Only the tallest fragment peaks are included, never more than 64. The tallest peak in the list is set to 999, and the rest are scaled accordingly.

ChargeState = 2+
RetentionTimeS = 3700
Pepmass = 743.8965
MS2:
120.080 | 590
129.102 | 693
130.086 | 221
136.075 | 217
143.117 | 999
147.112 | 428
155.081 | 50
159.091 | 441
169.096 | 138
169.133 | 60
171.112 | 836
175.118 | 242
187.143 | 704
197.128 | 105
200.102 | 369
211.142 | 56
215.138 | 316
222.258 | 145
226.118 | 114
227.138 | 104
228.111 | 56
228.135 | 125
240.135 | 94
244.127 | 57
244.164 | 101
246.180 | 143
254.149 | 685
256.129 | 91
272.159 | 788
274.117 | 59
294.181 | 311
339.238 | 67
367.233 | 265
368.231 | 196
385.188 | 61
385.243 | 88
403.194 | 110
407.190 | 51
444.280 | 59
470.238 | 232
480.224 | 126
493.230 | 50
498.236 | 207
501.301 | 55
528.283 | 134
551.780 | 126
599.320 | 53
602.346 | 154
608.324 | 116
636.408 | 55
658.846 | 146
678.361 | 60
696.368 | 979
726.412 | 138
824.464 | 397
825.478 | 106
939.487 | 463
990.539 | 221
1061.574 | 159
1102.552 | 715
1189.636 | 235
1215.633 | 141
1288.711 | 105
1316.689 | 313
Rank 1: AVTLYDKPASFFK (very high)
PTMs: none
Calculated mass: 1485.7868 Da
Error: -5.6 ppm
Intensity explained: 73%
Backbone bonds with an ion: 10 of 12
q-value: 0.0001
Source protein: Chitobiosyldiphosphodolichol beta-mannosyltransferase (Alg1, Q921Q3)
Residues: 211-223
Observed mass: 1485.778 Da
Ion assignments:
immonium F: 120.080
y1-H2O: 129.102
y1-NH3: 130.086
immonium Y: 136.075
a2: 143.117
y1: 147.112
int(PA): 169.096
b2: 171.112
int(TL-CO): 187.143
int(TL-H2O): 197.128
int(TL): 215.138
int(DK): 244.127
a3: 244.164
b3-H2O: 254.149
int(PAS): 256.129
b3: 272.159
y2: 294.181
b4-H2O: 367.233
b4: 385.243
int(PASF): 403.194
int(YDK): 407.190
int(TLYD): 493.230
y4: 528.283
y9^2+: 551.780
y5: 599.320
y10^2+: 608.324
y11^2+: 658.846
y6-H2O: 678.361
y6: 696.368
y7: 824.464
y8: 939.487
y9: 1102.552
y10: 1215.633
y11: 1316.689

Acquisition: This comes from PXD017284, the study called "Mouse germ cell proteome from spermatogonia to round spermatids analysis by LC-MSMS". The sample comes from Mus musculus. Sample details: material: male germ cells; fraction: fraction 5. Digestion was done with trypsin. Note that the data were acquired on Q Exactive HF with HCD fragmentation.